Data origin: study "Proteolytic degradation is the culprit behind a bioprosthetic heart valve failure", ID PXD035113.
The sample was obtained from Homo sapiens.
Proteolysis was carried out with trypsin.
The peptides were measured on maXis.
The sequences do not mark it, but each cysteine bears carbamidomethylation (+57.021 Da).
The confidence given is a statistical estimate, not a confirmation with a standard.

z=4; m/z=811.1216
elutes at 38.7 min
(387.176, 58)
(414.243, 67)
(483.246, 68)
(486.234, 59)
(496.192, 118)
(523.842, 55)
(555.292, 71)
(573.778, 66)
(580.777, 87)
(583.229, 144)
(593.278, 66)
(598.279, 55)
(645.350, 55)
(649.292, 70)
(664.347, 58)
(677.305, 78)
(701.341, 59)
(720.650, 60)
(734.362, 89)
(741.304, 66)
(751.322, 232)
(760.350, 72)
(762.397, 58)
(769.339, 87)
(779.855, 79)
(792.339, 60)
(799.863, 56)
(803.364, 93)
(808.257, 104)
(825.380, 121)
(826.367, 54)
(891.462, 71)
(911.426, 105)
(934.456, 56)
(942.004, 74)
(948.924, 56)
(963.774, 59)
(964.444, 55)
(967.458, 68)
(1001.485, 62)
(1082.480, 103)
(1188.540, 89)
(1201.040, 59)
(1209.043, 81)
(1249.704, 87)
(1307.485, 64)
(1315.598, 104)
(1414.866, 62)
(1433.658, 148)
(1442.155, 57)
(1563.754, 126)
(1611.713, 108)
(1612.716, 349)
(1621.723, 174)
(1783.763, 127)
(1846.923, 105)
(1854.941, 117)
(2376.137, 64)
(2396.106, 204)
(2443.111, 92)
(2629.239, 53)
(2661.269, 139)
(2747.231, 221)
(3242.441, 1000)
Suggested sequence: DGWHSWPIAHQWPQGPSAVDAAFSWEEK with a sodium ion in place of a proton (+21.982 Da); the site is not settled (low)
Observed mass: 3240.457 Da
Peak labels:
(387.176, 58) = none
(414.243, 67) = none
(483.246, 68) = none
(486.234, 59) = none
(496.192, 118) = b4
(523.842, 55) = none
(555.292, 71) = none
(573.778, 66) = none
(580.777, 87) = none
(583.229, 144) = b5
(593.278, 66) = none
(598.279, 55) = none
(645.350, 55) = none
(649.292, 70) = b11-H2O 2+
(664.347, 58) = none
(677.305, 78) = none
(701.341, 59) = none
(720.650, 60) = none
(734.362, 89) = none
(741.304, 66) = none
(751.322, 232) = none
(760.350, 72) = none
(762.397, 58) = none
(769.339, 87) = none
(779.855, 79) = none
(792.339, 60) = none
(799.863, 56) = b13 2+
(803.364, 93) = none
(808.257, 104) = none
(825.380, 121) = y6
(826.367, 54) = none
(891.462, 71) = none
(911.426, 105) = none
(934.456, 56) = none
(942.004, 74) = none
(948.924, 56) = none
(963.774, 59) = none
(964.444, 55) = none
(967.458, 68) = y8
(1001.485, 62) = none
(1082.480, 103) = none
(1188.540, 89) = y21 2+
(1201.040, 59) = none
(1209.043, 81) = b22 2+
(1249.704, 87) = none
(1307.485, 64) = none
(1315.598, 104) = b11
(1414.866, 62) = none
(1433.658, 148) = y25-NH3 2+
(1442.155, 57) = y25 2+
(1563.754, 126) = none
(1611.713, 108) = none
(1612.716, 349) = none
(1621.723, 174) = none
(1783.763, 127) = none
(1846.923, 105) = none
(1854.941, 117) = none
(2376.137, 64) = y21
(2396.106, 204) = none
(2443.111, 92) = none
(2629.239, 53) = none
(2661.269, 139) = none
(2747.231, 221) = none
(3242.441, 1000) = none